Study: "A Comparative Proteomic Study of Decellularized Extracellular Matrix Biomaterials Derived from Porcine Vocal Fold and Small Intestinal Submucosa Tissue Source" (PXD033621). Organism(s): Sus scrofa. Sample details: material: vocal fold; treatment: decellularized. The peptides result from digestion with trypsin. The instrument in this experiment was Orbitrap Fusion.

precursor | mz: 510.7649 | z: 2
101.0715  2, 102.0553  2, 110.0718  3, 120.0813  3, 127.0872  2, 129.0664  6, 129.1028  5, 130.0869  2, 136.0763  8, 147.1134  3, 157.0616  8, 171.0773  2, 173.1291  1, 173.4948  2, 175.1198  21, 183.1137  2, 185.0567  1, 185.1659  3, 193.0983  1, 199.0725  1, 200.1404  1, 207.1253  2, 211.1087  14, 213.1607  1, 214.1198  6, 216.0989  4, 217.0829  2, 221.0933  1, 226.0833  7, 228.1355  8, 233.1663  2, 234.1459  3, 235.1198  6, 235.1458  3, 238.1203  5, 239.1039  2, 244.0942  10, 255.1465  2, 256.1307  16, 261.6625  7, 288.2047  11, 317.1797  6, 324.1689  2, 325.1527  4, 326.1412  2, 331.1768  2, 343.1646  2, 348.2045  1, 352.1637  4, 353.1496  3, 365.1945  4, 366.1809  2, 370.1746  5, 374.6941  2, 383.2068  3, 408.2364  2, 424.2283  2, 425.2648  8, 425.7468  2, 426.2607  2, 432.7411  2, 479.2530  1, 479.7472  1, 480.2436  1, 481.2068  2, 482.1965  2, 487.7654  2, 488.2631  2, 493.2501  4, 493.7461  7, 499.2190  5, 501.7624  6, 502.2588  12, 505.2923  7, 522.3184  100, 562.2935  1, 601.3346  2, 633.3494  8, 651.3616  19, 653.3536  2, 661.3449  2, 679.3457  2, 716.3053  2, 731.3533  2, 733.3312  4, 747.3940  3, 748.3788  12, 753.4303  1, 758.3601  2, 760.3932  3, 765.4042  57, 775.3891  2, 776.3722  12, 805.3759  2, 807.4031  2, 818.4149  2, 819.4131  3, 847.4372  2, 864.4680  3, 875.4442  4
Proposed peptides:
  (fo)-QVNEPHIR [80%]
  none of these [20%]
Labelled peaks:
* 101.0715 = imm. Q
* 102.0553 = imm. E
* 110.0718 = imm. H
* 129.0664 = a1
* 157.0616 = b1
* 175.1198 = y1
* 207.1253 = int PH-28
* 214.1198 = int VN
* 216.0989 = int NE-28
* 226.0833 = int NE-18
* 228.1355 = a2
* 235.1198 = int PH
* 238.1203 = b2-18
* 239.1039 = b2-17
* 244.0942 = int NE
* 256.1307 = b2
* 261.6625 = y4(2+)
* 288.2047 = y2
* 317.1797 = y5-18(2+)
* 325.1527 = int VNE-18
* 343.1646 = int VNE
* 348.2045 = int PHI
* 352.1637 = b3-18
* 353.1496 = b3-17
* 370.1746 = b3
* 374.6941 = y6-17(2+)
* 383.2068 = y6(2+)
* 408.2364 = y3-17
* 424.2283 = y7-17(2+)
* 425.2648 = y3
* 432.7411 = y7(2+)
* 481.2068 = b4-18
* 482.1965 = b4-17
* 499.2190 = b4
* 501.7624 = prec-18(2+)
* 502.2588 = prec-17(2+)
* 505.2923 = y4-17
* 522.3184 = y4
* 633.3494 = y5-18
* 651.3616 = y5
* 716.3053 = b6-17
* 733.3312 = b6
* 747.3940 = y6-18
* 748.3788 = y6-17
* 765.4042 = y6
* 864.4680 = y7